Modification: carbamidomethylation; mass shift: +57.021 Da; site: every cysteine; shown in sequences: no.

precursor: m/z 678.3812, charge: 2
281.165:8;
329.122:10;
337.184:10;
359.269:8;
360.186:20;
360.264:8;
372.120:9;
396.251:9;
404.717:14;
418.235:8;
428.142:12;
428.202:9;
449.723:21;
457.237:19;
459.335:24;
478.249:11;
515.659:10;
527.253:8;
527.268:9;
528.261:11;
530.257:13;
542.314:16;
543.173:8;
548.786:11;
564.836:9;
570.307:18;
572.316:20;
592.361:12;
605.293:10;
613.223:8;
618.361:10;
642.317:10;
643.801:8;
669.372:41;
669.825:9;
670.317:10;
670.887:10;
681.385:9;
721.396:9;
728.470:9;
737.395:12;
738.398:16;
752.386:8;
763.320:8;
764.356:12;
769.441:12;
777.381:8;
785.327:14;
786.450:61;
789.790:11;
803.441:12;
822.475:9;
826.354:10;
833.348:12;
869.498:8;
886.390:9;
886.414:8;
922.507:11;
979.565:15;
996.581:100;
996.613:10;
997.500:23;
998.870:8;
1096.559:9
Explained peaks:
618.361 y(5)
786.450 y(7)
996.581 y(9)
360.186 b(4)
457.237 b(5)
449.723 b(9)++
997.500 b(10)
548.786 b(11)++
979.565 y(9)-NH3
669.372 prec-H2O++
Proposed sequence: SSGKPIPACVVLK
Reliability: confident
Molecular formula: C60H106N16O17S
Share of listed intensity explained: 36%
Bonds covered: 7 of 12

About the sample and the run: The sample was digested using trypsin. Instrument: timsTOF Pro.